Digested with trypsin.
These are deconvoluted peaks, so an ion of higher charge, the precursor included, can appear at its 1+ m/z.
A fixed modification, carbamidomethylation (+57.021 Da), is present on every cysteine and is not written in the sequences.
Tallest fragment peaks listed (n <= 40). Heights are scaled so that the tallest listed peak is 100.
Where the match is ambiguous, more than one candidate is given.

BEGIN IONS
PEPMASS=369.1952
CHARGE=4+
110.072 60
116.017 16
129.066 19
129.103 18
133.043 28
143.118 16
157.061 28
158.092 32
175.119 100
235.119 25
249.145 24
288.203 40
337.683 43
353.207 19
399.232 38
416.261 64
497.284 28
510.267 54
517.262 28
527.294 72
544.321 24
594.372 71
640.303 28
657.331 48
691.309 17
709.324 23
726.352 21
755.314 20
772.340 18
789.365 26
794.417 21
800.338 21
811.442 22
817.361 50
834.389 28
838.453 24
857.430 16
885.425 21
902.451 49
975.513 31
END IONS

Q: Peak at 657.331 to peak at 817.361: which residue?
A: The difference is 160.030, which corresponds to cysteine (C) with carbamidomethylation, residue mass 160.031.

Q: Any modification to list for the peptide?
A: No, nothing to report.

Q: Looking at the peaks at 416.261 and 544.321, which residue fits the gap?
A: The difference is 128.060, which corresponds to glutamine (Q), residue mass 128.059.

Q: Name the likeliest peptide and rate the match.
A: RKEENCIQQIR (99%)

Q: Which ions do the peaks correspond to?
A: y1 at 175.119; y4-NH3 at 527.294; y3 at 416.261; b6 at 817.361; b5 at 657.331; y2 at 288.203; y3-NH3 at 399.232; y1-NH3 at 158.092; imm. C(cam) at 133.043; b5-NH3 at 640.303; a6 at 789.365; y4 at 544.321; b6-NH3 at 800.338

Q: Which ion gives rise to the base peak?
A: The identity of the m/z 175.119 peak is y1: the last residue (R), charge 1+.

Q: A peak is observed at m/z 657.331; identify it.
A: Identity of m/z 657.331: b5 - the first 5 residues (RKEEN), charge 1+.